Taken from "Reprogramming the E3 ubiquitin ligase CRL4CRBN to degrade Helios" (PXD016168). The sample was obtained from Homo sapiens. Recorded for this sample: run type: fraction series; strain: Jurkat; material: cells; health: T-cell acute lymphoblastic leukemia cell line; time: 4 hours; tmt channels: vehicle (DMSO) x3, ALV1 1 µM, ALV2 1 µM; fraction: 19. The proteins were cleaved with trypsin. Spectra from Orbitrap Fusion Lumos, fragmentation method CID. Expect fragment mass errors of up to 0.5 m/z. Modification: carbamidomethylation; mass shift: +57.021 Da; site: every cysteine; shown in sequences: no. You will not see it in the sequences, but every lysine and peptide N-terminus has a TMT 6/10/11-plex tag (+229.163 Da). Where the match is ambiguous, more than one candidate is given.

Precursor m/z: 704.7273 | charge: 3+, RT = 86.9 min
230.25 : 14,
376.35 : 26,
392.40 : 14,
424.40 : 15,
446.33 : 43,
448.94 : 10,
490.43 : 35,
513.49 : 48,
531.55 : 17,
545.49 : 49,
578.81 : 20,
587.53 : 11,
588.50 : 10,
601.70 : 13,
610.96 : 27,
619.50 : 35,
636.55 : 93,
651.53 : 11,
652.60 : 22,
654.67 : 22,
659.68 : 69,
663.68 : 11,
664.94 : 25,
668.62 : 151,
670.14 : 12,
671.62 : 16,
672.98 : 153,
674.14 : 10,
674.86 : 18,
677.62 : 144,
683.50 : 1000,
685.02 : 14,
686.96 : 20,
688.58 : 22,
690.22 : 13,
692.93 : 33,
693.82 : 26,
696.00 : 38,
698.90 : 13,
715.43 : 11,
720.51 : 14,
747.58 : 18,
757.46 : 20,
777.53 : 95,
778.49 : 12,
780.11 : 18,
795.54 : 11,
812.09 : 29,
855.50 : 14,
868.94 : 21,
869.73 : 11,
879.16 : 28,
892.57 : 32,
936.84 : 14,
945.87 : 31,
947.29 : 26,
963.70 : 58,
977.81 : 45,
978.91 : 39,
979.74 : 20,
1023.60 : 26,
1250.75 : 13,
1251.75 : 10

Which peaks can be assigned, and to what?
376.35 y1, 490.43 y2, 619.50 y3, 777.53 y5, 892.57 y6, 1023.60 y7, 545.49 b5++, 610.96 b6++, 668.62 b7++, 812.09 b10++, 868.94 b11++, 683.50 b2-NH3, 778.49 y5 13C

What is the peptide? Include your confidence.
KLM(ox)IEMDGTENK
Confidence in the match: 0.98